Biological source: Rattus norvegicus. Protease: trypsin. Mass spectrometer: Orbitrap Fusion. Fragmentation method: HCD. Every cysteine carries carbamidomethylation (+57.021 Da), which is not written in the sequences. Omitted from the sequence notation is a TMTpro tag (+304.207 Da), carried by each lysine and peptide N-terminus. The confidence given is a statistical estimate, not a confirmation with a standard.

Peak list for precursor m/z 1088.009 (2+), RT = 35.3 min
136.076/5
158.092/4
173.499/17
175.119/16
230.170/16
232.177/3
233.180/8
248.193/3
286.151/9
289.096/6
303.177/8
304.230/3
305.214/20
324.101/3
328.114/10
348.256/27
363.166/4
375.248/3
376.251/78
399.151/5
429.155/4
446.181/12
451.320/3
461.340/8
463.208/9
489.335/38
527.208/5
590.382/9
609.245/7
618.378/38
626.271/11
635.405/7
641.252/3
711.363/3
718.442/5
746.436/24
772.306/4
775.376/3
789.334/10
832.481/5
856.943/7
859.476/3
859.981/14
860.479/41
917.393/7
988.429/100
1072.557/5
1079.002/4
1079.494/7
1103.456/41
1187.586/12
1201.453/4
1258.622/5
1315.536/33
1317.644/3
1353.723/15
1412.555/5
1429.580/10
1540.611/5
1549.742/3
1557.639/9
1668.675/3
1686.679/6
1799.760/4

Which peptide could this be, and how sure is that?
ALEQNPDDAQYYCQR
Confidence in the match: almost certain, 99%

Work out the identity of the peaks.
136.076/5 Imm-Y
158.092/4 y1-NH3
173.499/17 ?
175.119/16 y1
230.170/16 ?
232.177/3 ?
233.180/8 ?
248.193/3 ?
286.151/9 y2-NH3
289.096/6 CQ internal
303.177/8 y2
304.230/3 ?
305.214/20 cleaved tag
324.101/3 YC internal
328.114/10 PDD internal
348.256/27 a1
363.166/4 AQY internal
375.248/3 ?
376.251/78 b1
399.151/5 PDDA internal
429.155/4 ?
446.181/12 y3-NH3
451.320/3 ?
461.340/8 a2
463.208/9 y3
489.335/38 b2
527.208/5 PDDAQ internal
590.382/9 a3
609.245/7 y4-NH3
618.378/38 b3
626.271/11 y4
635.405/7 ?
641.252/3 ?
711.363/3 ?
718.442/5 a4
746.436/24 b4
772.306/4 y5-NH3
775.376/3 ?
789.334/10 y5
832.481/5 a5
856.943/7 ?
859.476/3 ?
859.981/14 ?
860.479/41 b5
917.393/7 y6
988.429/100 y7
1072.557/5 b7
1079.002/4 prec-H2O++
1079.494/7 prec-NH3++
1103.456/41 y8
1187.586/12 b8
1201.453/4 y9-NH3
1258.622/5 b9
1315.536/33 y10
1317.644/3 ?
1353.723/15 ?
1412.555/5 y11-NH3
1429.580/10 y11
1540.611/5 y12-NH3
1549.742/3 b11
1557.639/9 y12
1668.675/3 y13-H2O
1686.679/6 y13
1799.760/4 y14

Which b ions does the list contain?
b1, b2, b3, b4, b5, b7, b8, b9 and b11.

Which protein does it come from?
Protein SGT1 homolog (Sugt1, B0BN85), residues 37 to 51.